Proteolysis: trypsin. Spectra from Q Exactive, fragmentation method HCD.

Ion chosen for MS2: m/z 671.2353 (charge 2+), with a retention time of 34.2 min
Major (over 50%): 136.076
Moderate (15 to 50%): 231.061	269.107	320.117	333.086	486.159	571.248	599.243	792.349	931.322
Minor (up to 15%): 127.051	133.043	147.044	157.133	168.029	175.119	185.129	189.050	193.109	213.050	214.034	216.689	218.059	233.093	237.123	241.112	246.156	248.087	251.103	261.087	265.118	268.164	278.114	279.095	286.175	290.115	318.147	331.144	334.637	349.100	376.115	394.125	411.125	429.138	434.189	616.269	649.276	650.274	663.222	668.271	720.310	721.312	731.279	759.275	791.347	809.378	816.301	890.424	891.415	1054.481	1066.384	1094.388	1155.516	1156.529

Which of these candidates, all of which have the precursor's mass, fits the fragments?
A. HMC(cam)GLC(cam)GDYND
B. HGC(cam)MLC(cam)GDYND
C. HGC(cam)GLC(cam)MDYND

Answer: A
Totals of matched b and y ions: 9 for A, 7 for B and 4 for C.

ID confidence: 0.99
Peak annotations:
  136.076 imm Y
  931.322 b8
  599.243 b5
  333.086 int C(cam)GD
  269.107 b2
  571.248 a5
  486.159 b4
  231.061 y2-17
  133.043 imm C(cam)
  248.087 y2
  759.275 b6
  218.059 int C(cam)G
  278.114 int YN
  331.144 int C(cam)GL
  394.125 y3-17
  429.138 b3
  411.125 b3-18
  349.100 int MC(cam)G
  1066.384 a9
  731.279 a6
  241.112 a2
  816.301 b7
  1094.388 b9